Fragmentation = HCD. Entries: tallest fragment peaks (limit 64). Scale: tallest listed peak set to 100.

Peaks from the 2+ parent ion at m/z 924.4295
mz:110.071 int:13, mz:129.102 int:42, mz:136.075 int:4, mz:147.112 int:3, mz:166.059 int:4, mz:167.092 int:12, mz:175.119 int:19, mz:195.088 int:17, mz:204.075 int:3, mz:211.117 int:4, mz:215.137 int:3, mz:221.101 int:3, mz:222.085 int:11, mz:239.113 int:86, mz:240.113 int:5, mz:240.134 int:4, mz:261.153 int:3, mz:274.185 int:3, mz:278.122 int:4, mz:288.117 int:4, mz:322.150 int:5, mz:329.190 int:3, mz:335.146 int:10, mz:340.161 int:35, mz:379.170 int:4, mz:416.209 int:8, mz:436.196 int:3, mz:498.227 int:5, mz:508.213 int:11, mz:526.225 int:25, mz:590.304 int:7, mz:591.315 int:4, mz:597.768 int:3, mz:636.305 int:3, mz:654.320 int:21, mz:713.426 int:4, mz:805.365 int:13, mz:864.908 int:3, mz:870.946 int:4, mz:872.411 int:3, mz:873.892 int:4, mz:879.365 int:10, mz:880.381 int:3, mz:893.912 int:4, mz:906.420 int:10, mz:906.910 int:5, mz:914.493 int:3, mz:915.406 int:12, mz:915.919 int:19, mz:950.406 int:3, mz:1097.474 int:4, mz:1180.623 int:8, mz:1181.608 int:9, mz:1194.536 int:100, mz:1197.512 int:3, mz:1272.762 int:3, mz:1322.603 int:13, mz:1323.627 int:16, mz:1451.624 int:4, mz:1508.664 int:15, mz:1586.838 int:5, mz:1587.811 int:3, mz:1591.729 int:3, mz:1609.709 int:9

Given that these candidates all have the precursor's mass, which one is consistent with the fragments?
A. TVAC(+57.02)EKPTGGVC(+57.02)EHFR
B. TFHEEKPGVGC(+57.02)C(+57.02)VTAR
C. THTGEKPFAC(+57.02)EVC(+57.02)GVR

Chosen: C (THTGEKPFAC(+57.02)EVC(+57.02)GVR).

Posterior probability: 0.99
Labelled peaks: y1 = 175.12 | y2 = 274.19 | y5 = 590.30 | y7 = 879.37 | y8 = 950.41 | y9 = 1097.47 | y10 = 1194.54 | y10++ = 597.77 | y11 = 1322.60 | y13 = 1508.66 | y14 = 1609.71 | y14++ = 805.37 | y15++ = 873.89 | b2 = 239.11 | b3 = 340.16 | b5 = 526.23 | b6 = 654.32 | y14-H2O = 1591.73 | y15-H2O++ = 864.91 | b2-H2O = 221.10 | b3-H2O = 322.15 | b4-H2O = 379.17 | b5-H2O = 508.21 | b6-H2O = 636.31 | a2 = 211.12 | a5 = 498.23 | p-H2O++ = 915.41 | p-NH3++ = 915.92 | TGE internal = 288.12 | TGEK internal = 416.21 | Imm-H = 110.07